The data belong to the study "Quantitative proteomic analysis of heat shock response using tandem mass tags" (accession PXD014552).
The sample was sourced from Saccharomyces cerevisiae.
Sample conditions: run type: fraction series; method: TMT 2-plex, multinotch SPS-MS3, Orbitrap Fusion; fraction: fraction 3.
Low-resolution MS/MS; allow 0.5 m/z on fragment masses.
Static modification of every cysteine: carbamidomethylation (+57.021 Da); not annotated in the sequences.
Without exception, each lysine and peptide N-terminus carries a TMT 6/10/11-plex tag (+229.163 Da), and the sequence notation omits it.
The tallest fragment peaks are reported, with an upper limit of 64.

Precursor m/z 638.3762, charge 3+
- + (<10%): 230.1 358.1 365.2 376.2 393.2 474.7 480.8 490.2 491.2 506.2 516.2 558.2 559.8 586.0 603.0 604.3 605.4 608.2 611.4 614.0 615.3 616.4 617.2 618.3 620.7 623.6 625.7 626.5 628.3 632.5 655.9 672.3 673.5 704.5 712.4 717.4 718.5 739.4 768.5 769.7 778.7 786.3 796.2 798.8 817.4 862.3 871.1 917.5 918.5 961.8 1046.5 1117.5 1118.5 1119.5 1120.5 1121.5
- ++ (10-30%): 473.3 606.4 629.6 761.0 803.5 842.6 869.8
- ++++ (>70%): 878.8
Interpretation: YLECSAKLNK 0.99
Chemical formula: C77[13C]12H148N17[15N]3O23S
Theoretical neutral mass: 1912.1061 Da
Share of listed intensity explained: 21%
Bonds covered: 8 of 9
Measured neutral mass: 1912.107 Da
Fragment annotation: 376.2 y1, 393.2 b1, 473.3 y2-NH3, 480.8 y4^2, 490.2 y2, 491.2 y2 iso1, 506.2 b2, 516.2 y5^2, 559.8 y6^2, 655.9 b7^2, 704.5 y8^2, 712.4 b8^2, 761.0 y9^2, 1118.5 y6, 1119.5 y6 iso1